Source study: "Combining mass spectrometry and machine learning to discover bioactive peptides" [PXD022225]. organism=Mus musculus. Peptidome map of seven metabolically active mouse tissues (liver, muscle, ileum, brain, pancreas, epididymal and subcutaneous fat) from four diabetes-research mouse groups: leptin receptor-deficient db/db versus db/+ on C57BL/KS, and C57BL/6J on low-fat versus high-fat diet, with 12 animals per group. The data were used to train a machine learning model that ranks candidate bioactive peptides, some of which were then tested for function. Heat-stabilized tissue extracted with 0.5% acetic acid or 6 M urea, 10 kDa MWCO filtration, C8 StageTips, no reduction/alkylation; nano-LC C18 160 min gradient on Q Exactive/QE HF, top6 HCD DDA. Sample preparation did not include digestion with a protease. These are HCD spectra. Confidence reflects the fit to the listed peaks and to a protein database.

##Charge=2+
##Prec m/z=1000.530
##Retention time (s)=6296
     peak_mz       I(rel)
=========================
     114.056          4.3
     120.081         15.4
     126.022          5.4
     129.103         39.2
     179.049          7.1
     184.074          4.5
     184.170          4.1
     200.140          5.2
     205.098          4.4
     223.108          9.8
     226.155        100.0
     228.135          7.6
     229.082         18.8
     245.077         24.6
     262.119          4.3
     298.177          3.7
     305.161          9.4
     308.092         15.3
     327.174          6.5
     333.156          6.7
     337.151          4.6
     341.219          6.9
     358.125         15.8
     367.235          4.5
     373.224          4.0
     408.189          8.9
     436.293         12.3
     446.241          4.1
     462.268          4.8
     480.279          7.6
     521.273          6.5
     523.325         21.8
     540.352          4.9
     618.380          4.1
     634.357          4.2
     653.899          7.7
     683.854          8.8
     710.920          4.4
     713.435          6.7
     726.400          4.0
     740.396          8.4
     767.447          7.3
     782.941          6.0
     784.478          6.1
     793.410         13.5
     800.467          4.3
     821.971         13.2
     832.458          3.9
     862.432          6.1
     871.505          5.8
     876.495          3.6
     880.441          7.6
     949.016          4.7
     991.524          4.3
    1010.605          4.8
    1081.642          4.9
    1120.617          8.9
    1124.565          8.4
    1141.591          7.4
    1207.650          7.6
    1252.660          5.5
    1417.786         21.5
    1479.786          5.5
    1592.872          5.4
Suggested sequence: (+42.01)-ADEPKPISPFKNLLAGGFG, probability 99%
Mods: acetylation on the N-terminus; Theoretical neutral mass: 1999.0415 Da; Share of listed intensity explained: 47%; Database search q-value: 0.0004; Source protein: Mitochondrial carnitine/acylcarnitine carrier protein (Slc25a20, Q9Z2Z6); Species: Mus musculus; Measured neutral mass: 1999.045 Da; Stretches of unproven order: P4-K5, P6-I7, P9-F10, F18-G19
Fragment matches:
114.056,b1
120.081,imm F
205.098,y2-H2O
223.108,y2
229.082,b2
262.119,y3-H2O
298.177,internal PIS
333.156,internal AGGF
337.151,y4
341.219,internal NLL
358.125,b3
373.224,internal PFK
408.189,y5
436.293,internal PKPI
521.273,y6
523.325,internal PKPIS
634.357,y7
683.854,b12 2+
713.435,internal PFKNLL
740.396,b13 2+
793.410,b7
821.971,y16 2+
832.458,b15 2+
862.432,b8-H2O
876.495,y9
880.441,b8
991.524,p-H2O 2+
1120.617,y11
1124.565,b10
1207.650,y12
1252.660,b11
1417.786,y14
1479.786,b13
1592.872,b14